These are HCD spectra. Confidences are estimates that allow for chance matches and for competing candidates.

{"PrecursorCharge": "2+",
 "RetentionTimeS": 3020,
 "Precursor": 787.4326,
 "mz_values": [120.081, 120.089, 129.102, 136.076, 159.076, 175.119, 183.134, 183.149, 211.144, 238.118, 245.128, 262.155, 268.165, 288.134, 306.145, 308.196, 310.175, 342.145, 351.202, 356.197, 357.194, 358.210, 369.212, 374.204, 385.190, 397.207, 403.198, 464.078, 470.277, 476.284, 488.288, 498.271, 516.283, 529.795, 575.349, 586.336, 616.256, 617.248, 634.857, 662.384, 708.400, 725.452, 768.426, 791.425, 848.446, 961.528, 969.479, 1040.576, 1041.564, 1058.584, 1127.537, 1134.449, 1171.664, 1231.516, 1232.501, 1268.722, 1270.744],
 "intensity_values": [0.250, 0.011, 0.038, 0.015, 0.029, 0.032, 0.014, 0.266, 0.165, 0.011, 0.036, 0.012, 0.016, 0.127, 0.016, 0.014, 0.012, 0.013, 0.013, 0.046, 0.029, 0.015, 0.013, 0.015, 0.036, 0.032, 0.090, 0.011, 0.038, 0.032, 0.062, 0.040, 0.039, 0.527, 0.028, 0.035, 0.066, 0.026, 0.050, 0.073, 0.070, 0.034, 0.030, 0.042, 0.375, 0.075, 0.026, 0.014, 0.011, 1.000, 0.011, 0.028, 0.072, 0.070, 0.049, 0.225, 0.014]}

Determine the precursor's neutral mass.
With 1.00728 as the proton mass, (m/z − 1.00728) × 2 = 1572.851 Da.

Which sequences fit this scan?
GTFPLPIGESVTVTR
How sure: almost certain, 99%

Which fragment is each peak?
1058.584 is y10 | 529.795 is y10++ | 848.446 is y8 | 183.149 is internal PL-CO | 120.081 is F immonium | 1268.722 is y12 | 211.144 is internal PL | 288.134 is b3-H2O | 403.198 is b4 | 961.528 is y9 | 662.384 is y6 | 1171.664 is y11 | 708.400 is y13++ | 488.288 is a5 | 634.857 is y12++ | 791.425 is y7 | 498.271 is b5-H2O | 516.283 is b5 | 385.190 is b4-H2O | 245.128 is internal FP | 586.336 is y11++ | 175.119 is y1 | 397.207 is internal PIGE | 476.284 is y4 | 159.076 is b2 | 575.349 is y5 | 268.165 is internal PIG | 306.145 is b3 | 358.210 is y3-NH3 | 308.196 is internal PLP | 1040.576 is y10-H2O | 1041.564 is y10-NH3